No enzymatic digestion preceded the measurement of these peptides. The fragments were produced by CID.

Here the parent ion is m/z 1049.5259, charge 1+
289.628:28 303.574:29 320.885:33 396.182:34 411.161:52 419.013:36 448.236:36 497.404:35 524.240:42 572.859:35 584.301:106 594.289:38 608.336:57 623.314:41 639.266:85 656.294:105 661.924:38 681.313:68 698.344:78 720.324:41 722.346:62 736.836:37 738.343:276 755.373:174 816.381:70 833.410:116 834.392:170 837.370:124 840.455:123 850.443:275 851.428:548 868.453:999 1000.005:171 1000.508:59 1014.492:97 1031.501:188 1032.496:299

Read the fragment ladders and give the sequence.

Since the precursor at m/z 1049.5259 has charge 1+, its neutral mass is 1048.519 Da.

Series: y; read from: C-terminus; start: water plus a proton (19.018):
y ion 594.289: +575.271 = an unassigned stretch
y ion 722.346: +128.057 = Q
y ion 837.370: +115.024 = D
Last y ion to whole peptide (MH+): 212.16 = a mass that would fit L/I + V

b-ion series, N-terminus onward, starting at 1.007 (a proton):
b ion 584.301: +583.294 = an unassigned stretch
b ion 698.344: +114.043 = N
b ion 755.373: +57.029 = G
b ion 868.453: +113.080 = L/I
MH+ minus water minus the last b ion: 163.06 = Y

Joining the ladders at b 584.301 and y 594.289: 128.06 = Q

The steps fix [gap 212.16]DQQNGLY, where a mass stands for residues that they leave open. L stands for leucine or isoleucine, which have the same mass.

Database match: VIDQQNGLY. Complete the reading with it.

Gap 212.16 -> VI (212.152)
Calculated mass 1048.519 Da; observed 1048.519 Da.

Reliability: 0.99
Matched peaks: 584.301 [b5], 594.289 [y5], 681.313 [b6-NH3], 698.344 [b6], 722.346 [y6], 738.343 [b7-NH3], 755.373 [b7], 837.370 [y7], 840.455 [a8], 850.443 [b8-H2O], 851.428 [b8-NH3], 868.453 [b8], 1031.501 [precursor-H2O], 1032.496 [precursor-NH3]